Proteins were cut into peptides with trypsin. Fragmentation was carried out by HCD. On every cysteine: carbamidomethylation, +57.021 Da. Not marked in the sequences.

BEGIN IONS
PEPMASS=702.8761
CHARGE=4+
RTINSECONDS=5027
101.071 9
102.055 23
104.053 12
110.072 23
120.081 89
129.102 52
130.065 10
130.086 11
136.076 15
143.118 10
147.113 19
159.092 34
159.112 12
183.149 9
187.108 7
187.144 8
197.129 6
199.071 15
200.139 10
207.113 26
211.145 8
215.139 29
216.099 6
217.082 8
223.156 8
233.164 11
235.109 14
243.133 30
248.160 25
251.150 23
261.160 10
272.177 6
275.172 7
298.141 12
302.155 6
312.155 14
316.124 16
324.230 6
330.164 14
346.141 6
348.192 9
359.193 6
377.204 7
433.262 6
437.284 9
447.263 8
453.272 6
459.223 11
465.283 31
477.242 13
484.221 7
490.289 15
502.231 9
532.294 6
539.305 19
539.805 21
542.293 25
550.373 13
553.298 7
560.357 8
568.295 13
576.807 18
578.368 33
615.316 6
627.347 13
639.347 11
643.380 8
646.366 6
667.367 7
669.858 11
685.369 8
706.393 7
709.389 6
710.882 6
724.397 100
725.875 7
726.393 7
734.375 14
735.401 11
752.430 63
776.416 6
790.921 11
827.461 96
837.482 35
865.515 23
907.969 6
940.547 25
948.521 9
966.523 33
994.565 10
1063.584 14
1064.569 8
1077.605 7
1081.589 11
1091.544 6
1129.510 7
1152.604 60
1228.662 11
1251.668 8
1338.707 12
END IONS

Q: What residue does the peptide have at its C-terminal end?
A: Lysine [K].

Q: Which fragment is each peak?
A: 102.055 (imm E) | 110.072 (imm H) | 120.081 (imm F) | 129.102 (y1-H2O) | 130.086 (y1-NH3) | 147.113 (y1) | 159.092 (imm W) | 159.112 (int. SV-CO) | 183.149 (int. PL-CO) | 187.108 (int. SV) | 199.071 (int. ES-H2O) | 200.139 (b2) | 207.113 (int. SF-CO) | 211.145 (int. PL) | 215.139 (int. LE-CO) | 217.082 (int. ES) | 223.156 (int. HL-CO) | 233.164 (int. FL-CO) | 235.109 (int. SF) | 243.133 (int. LE) | 248.160 (y2) | 251.150 (int. HL) | 261.160 (int. FL) | 312.155 (int. LES-H2O) | 324.230 (int. PLL) | 330.164 (int. LES) | 348.192 (int. SFL) | 359.193 (y3-H2O) | 377.204 (y3) | 433.262 (b8^2+) | 453.272 (int. PLLE) | 490.289 (y4) | 502.231 (int. ESVW) | 532.294 (b10-H2O^2+) | 542.293 (b5) | 568.295 (y9-NH3^2+) | 576.807 (y9^2+) | 627.347 (y5) | 639.347 (b6) | 669.858 (y11^2+) | 706.393 (y6-H2O) | 724.397 (y6) | 734.375 (y12^2+) | 735.401 (b7-NH3) | 752.430 (b7) | 790.921 (y13^2+) | 837.482 (y7) | 865.515 (b8) | 907.969 (y15^2+) | 948.521 (y8-H2O) | 966.523 (y8) | 994.565 (b9) | 1063.584 (b10-H2O) | 1064.569 (b10-NH3) | 1081.589 (b10) | 1152.604 (y9) | 1228.662 (b11) | 1251.668 (y10) | 1338.707 (y11)

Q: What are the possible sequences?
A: AKLNDPLLESFLESVWELPHLETK
Match confidence: very high
Other contenders: none found

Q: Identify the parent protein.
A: Testis-expressed protein 11 (TEX11, Q8IYF3), residues 749 to 772.